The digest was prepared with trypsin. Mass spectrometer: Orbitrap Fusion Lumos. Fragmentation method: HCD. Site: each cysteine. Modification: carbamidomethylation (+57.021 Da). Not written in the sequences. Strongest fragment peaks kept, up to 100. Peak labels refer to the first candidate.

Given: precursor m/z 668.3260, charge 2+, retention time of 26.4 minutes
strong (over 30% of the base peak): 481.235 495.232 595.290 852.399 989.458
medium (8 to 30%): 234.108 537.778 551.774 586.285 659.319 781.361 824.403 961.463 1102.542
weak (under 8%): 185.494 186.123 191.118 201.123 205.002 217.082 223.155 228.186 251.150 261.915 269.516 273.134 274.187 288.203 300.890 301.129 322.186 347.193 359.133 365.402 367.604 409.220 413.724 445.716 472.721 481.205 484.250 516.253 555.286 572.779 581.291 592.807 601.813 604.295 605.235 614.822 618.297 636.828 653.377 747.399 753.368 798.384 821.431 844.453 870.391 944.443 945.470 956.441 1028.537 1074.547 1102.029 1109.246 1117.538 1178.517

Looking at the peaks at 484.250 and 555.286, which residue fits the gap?
A gap of 71.036 fits alanine (A), residue mass 71.037.

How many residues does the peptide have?
It contains 11 residues.

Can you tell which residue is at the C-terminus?
Glutamine (Q).

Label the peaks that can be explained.
y2 (234.108); y3 (347.193); y4 (484.250); y5 (555.286); y9 (1117.538); b5 (618.297); b6 (781.361); b7 (852.399); b8 (989.458); b8²⁺ (495.232); b9 (1102.542); b9²⁺ (551.774); b10²⁺ (595.290); y2-NH3 (217.082); b10-H2O²⁺ (586.285); a2 (191.118); a6 (753.368); a7 (824.403); a8 (961.463); a9 (1074.547); p-H2O²⁺ (659.319); internal LS (201.123); internal HL-CO (223.155); internal HL (251.150); internal AHL (322.186); internal AHLS (409.220)

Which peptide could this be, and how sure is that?
AFNREYAHLSQ
Match confidence: 0.99

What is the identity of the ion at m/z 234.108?
The ion observed at m/z 234.108 is y2. It represents the last 2 residues (SQ), charge 1+.

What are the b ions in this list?
b5, b6, b7, b8, b9 and b10.